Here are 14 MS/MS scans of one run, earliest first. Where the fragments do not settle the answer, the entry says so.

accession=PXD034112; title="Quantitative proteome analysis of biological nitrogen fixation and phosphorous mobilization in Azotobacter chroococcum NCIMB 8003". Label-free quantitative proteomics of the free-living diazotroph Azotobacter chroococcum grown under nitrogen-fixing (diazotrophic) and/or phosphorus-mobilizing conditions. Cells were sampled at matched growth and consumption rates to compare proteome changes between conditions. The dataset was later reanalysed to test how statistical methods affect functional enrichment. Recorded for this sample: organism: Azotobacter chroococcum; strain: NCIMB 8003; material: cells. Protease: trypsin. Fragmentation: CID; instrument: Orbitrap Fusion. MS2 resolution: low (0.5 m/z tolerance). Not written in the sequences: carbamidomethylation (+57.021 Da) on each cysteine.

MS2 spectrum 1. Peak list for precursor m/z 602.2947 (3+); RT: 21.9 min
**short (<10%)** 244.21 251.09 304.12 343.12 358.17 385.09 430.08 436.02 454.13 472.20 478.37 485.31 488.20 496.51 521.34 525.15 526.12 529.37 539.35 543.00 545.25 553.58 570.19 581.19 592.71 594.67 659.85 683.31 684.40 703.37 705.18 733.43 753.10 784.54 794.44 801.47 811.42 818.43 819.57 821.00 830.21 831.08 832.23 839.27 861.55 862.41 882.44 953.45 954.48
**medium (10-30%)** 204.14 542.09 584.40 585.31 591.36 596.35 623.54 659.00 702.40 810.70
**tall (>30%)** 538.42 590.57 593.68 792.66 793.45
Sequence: QGDTSAYIHEQKQDGK, confident, 99%
Backbone bonds with an ion: 7 of 15
Measured neutral mass: 1803.862 Da
Marked peaks: 204.14 -> y2; 385.09 -> b4-NH3; 472.20 -> b5-NH3; 485.31 -> y8^2; 542.09 -> y9^2 or b6-H2O; 596.35 -> p-H2O^3; 623.54 -> y10^2; 659.00 -> y11^2; 702.40 -> y12^2; 753.10 -> y13^2; 792.66 -> b14-H2O^2; 801.47 -> b14^2 or y14-H2O^2; 810.70 -> y14^2

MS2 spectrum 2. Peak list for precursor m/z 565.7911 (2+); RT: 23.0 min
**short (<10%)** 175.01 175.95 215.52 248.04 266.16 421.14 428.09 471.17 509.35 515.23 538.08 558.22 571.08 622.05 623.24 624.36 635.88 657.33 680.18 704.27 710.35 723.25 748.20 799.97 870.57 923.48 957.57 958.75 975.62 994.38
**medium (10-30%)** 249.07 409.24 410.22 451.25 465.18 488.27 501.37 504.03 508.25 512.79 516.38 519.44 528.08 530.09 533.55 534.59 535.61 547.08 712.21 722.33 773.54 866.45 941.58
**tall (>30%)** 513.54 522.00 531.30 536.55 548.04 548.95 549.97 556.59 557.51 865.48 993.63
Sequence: HQANTAVFDK, leaning, 70%
Measured neutral mass: 1129.568 Da
Marked peaks: 248.04 -> b2-H2O; 249.07 -> b2-NH3; 266.16 -> b2; 409.24 -> y3; 451.25 -> b4; 508.25 -> y4; 556.59 -> p-H2O^2; 704.27 -> b7-H2O; 722.33 -> b7; 865.48 -> y8; 866.45 -> y8 iso1; 975.62 -> y9-H2O; 993.63 -> y9

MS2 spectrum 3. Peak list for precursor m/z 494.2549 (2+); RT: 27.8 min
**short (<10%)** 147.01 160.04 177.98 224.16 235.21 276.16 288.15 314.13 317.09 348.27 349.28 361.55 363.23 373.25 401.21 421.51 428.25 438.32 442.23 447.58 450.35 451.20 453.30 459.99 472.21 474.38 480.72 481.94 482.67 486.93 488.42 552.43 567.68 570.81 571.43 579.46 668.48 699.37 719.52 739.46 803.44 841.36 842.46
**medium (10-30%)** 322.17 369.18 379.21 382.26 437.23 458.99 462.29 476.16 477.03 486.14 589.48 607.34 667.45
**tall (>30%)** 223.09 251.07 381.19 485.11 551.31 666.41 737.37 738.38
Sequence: SYADGLPHK, fairly confident, 90%
Backbone bonds with an ion: 5 of 8
Measured neutral mass: 986.495 Da
Marked peaks: 147.01 -> y1; 223.09 -> a2; 251.07 -> b2; 276.16 -> y5^2; 322.17 -> b3; 363.23 -> y3-H2O; 369.18 -> y7^2; 381.19 -> y3; 437.23 -> b4; 438.32 -> b4 iso1; 476.16 -> b5-H2O; 485.11 -> p-H2O^2; 551.31 -> y5; 552.43 -> y5 iso1; 607.34 -> b6; 666.41 -> y6; 667.45 -> y6 iso1; 737.37 -> y7; 738.38 -> y7 iso1; 841.36 -> b8; 842.46 -> b8 iso1

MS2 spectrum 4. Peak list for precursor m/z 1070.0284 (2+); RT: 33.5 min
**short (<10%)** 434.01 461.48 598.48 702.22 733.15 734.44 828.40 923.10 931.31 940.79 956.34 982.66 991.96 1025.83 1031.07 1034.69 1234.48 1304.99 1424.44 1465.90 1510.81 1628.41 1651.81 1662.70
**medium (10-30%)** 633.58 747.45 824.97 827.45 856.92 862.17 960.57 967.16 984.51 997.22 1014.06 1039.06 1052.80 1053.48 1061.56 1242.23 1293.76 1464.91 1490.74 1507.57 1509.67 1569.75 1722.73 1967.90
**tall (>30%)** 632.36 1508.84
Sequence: TALRQEQPYYAADGSAQNR, fairly confident, 90%
Backbone bonds with an ion: 6 of 18
Measured neutral mass: 2138.042 Da
Marked peaks: 632.36 -> y6; 747.45 -> y7; 827.45 -> b7; 828.40 -> b7 iso1; 862.17 -> b16^2; 1490.74 -> b13-NH3; 1569.75 -> y14; 1651.81 -> b15; 1722.73 -> b16

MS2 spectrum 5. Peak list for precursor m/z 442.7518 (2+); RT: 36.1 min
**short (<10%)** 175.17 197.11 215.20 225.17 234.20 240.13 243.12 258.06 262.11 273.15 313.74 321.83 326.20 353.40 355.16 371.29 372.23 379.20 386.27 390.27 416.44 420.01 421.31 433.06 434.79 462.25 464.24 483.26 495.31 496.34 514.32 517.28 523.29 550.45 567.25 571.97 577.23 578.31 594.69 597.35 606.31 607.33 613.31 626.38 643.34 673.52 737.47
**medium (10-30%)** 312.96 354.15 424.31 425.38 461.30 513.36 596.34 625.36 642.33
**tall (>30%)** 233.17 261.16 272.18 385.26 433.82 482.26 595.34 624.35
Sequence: ELAAEVPR, doubtful, 30%; or EALAEVPR, doubtful, 5%
Measured neutral mass: 883.489 Da
Marked peaks for the leading candidate: 175.17 -> y1; 215.20 -> a2; 225.17 -> b2-H2O; 243.12 -> b2; 272.18 -> y2; 312.96 -> y6-H2O^2; 354.15 -> y3-NH3; 355.16 -> y3-NH3 iso1; 371.29 -> y3; 385.26 -> b4; 386.27 -> b4 iso1; 433.82 -> p-H2O^2; 595.34 -> b6-H2O; 596.34 -> b6-H2O iso1; 613.31 -> b6; 642.33 -> y6; 643.34 -> y6 iso1; 737.47 -> y7-H2O

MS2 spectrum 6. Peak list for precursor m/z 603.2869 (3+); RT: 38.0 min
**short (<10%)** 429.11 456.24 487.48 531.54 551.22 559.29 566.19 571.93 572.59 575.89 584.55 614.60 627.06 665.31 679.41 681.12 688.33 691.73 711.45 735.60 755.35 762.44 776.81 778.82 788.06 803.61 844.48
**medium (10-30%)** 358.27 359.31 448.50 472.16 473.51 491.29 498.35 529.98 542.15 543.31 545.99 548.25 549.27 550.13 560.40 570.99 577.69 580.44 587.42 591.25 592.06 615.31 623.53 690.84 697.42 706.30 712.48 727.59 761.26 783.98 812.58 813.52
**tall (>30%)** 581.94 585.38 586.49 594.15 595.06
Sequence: no peptide assigned
Measured neutral mass: 1806.839 Da

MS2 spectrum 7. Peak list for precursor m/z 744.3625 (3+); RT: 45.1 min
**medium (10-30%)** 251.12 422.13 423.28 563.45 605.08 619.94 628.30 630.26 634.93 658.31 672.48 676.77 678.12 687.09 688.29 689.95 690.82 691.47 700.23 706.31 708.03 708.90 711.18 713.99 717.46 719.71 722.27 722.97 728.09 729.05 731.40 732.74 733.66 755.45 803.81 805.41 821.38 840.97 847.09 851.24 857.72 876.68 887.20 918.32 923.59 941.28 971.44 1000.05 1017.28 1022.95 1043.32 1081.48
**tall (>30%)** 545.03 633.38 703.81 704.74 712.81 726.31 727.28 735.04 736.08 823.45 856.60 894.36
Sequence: GHPLDTETMVGAQASGQQFEK, fairly confident, 95%
Backbone bonds with an ion: 9 of 20
Measured neutral mass: 2230.066 Da
Marked peaks: 423.28 -> y3; 704.74 -> b14^2; 736.08 -> y6; 805.41 -> y7-H2O; 823.45 -> y7; 840.97 -> b17^2; 851.24 -> b8; 856.60 -> y16^2; 894.36 -> y8; 1043.32 -> b20^2; 1081.48 -> b10

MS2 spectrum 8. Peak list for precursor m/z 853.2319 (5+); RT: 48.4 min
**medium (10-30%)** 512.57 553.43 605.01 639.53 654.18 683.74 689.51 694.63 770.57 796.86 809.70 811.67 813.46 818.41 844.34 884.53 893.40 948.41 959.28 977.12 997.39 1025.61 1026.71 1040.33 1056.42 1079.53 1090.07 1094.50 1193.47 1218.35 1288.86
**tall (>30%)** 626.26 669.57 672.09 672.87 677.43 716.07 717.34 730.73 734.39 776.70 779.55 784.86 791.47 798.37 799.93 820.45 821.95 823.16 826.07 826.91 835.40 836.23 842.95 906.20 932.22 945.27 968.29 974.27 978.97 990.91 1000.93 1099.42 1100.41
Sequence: no peptide assigned
Measured neutral mass: 4261.123 Da

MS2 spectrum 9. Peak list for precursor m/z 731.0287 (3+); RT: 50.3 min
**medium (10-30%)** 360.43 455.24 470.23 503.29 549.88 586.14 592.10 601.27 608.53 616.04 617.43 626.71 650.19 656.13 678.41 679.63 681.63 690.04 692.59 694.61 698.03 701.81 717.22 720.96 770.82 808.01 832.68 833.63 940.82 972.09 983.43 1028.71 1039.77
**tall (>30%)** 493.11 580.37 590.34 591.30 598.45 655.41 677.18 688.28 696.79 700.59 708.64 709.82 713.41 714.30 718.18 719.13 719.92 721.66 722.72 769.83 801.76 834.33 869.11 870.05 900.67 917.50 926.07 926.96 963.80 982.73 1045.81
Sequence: ININAQCQRGPDSFPFNGR, fairly confident, 85%
Backbone bonds with an ion: 10 of 18
Measured neutral mass: 2190.064 Da
Marked peaks: 455.24 -> b4; 470.23 -> y8^2; 493.11 -> y4; 549.88 -> b9^2; 590.34 -> y5; 626.71 -> b11^2; 655.41 -> y17^3; 769.83 -> y13^2; 801.76 -> b14^2; 833.63 -> y14^2; 869.11 -> y15^2; 926.07 -> y16^2; 982.73 -> y17^2; 1039.77 -> y18^2

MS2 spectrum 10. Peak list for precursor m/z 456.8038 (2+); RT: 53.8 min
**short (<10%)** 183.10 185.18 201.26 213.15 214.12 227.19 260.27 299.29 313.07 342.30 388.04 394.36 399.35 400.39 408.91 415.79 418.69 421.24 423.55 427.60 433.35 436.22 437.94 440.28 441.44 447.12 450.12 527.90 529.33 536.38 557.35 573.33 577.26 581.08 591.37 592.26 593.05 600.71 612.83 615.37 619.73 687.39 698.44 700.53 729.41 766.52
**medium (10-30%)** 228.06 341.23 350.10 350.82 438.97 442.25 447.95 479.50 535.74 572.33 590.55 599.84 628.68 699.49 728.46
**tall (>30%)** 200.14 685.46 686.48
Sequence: NILLAQLK, leaning, 80%
Measured neutral mass: 911.593 Da
Marked peaks: 200.14 -> a2; 228.06 -> b2; 260.27 -> y2; 341.23 -> b3; 436.22 -> b4-H2O; 442.25 -> y4-NH3; 447.95 -> p-H2O^2; 572.33 -> y5; 573.33 -> y5 iso1; 685.46 -> y6; 686.48 -> y6 iso1; 766.52 -> b7

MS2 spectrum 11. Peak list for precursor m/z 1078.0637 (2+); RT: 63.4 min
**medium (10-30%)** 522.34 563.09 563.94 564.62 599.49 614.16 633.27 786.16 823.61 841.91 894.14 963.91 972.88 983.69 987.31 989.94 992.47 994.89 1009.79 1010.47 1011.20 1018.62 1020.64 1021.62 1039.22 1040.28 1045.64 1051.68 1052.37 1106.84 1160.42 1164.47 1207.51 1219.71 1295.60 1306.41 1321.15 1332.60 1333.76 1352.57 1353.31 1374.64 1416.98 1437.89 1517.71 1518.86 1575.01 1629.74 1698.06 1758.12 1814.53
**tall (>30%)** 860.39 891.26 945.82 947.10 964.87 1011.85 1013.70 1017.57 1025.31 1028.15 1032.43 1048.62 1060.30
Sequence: unassigned
Measured neutral mass: 2154.113 Da

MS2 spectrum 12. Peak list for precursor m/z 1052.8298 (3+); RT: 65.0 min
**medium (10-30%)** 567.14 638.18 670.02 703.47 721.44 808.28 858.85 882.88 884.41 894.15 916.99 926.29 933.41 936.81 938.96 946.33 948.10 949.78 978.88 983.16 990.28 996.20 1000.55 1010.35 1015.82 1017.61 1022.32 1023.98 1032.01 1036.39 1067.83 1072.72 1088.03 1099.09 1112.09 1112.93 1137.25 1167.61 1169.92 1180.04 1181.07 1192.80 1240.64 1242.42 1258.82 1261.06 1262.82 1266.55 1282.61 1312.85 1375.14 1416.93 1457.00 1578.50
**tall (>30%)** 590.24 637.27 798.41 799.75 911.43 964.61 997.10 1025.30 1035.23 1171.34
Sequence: MGNVDCAFFSQLAIWTGRSGCHGSWRR, doubtful, 30%
Measured neutral mass: 3155.468 Da
Marked peaks: 721.44 -> b13^2; 798.41 -> y6; 858.85 -> y14^2; 894.15 -> y15^2; 1025.30 -> b9-NH3; 1180.04 -> b21^2; 1240.64 -> y21^2 or y10-H2O

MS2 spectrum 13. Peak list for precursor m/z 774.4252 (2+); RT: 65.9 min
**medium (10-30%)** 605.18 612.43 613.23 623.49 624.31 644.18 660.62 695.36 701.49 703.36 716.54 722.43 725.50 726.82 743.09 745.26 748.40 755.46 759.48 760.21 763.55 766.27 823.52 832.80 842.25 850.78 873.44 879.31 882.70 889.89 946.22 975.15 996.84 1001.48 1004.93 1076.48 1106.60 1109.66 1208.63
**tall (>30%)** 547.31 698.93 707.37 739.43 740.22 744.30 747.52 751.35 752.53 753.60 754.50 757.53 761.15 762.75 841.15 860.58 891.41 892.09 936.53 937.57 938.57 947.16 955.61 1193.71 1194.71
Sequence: not identified
Measured neutral mass: 1546.836 Da

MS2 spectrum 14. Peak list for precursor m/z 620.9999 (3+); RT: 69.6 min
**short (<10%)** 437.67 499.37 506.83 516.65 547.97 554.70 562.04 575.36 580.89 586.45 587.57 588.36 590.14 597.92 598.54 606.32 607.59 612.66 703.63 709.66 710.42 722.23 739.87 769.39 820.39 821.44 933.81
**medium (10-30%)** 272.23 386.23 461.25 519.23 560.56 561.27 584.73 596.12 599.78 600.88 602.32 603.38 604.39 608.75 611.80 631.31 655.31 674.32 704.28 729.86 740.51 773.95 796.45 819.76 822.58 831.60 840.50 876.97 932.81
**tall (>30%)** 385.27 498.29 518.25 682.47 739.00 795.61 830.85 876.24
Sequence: RFDGVEAGSMAELILPR, fairly confident, 90%
Backbone bonds with an ion: 7 of 16
Measured neutral mass: 1859.978 Da
Marked peaks: 272.23 -> y2; 385.27 -> y3; 386.23 -> y3 iso1; 498.29 -> y4; 499.37 -> y4 iso1; 516.65 -> b10-H2O^2; 561.27 -> b11^2; 575.36 -> b5; 682.47 -> b13^2; 704.28 -> b6; 722.23 -> y14^2; 739.00 -> b14^2; 740.51 -> y6; 795.61 -> b15^2